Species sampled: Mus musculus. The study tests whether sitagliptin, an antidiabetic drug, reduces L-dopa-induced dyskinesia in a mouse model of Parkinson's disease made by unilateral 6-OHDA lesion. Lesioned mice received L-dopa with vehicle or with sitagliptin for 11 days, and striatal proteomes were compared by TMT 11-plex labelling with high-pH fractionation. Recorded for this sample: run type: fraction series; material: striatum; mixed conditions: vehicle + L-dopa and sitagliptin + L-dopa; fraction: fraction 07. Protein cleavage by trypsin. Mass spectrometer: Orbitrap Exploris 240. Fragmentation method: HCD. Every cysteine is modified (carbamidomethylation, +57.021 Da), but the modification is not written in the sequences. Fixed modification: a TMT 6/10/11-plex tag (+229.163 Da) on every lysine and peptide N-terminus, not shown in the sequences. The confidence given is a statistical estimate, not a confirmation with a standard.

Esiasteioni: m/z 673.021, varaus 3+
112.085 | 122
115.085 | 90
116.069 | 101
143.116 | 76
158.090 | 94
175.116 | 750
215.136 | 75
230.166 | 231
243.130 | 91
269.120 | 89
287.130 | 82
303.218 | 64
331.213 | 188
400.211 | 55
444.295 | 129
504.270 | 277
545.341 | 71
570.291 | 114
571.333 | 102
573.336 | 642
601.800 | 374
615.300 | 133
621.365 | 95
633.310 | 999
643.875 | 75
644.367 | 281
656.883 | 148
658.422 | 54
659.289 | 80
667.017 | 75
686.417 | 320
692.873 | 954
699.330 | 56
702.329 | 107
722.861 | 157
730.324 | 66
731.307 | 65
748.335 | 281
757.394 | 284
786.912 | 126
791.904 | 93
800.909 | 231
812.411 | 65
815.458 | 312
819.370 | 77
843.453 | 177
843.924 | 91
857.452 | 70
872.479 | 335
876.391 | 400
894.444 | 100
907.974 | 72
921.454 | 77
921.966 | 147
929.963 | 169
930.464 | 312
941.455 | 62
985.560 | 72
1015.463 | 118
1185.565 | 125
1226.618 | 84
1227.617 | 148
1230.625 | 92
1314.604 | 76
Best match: TIEIEGLRGAN(deam)ESLER
Confidence in the match: 99%
Other possibilities: none in contention
Mods: deamidation on N11; Monoisotopic mass: 2016.0690 Da; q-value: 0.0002; Observed mass: 2016.041 Da
What each peak is: 175.12 is y1 | 504.27 is y4 | 633.31 is y5 | 748.34 is y6 | 819.37 is y7 | 876.39 is y8 | 601.80 is y11++ | 722.86 is y13++ | 843.92 is y15++ | 331.21 is b1 | 444.30 is b2 | 573.34 is b3 | 686.42 is b4 | 815.46 is b5 | 872.48 is b6 | 985.56 is b7 | 571.33 is b8++ | 692.87 is b11++ | 757.39 is b12++ | 800.91 is b13++ | 857.45 is b14++ | 921.97 is b15++ | 158.09 is y1-NH3 | 287.13 is y2-NH3 | 400.21 is y3-NH3 | 615.30 is y5-H2O | 730.32 is y6-H2O | 731.31 is y6-NH3 | 1015.46 is y9-NH3 | 1185.57 is y11-NH3 | 1314.60 is y12-NH3 | 791.90 is b13-H2O++ | 303.22 is a1 | 545.34 is a3 | 658.42 is a4 | 667.02 is parent-H2O+++ | 215.14 is int. IE-CO | 243.13 is int. IE | 112.09 is immonium R-NH3 | 230.17 is whole tag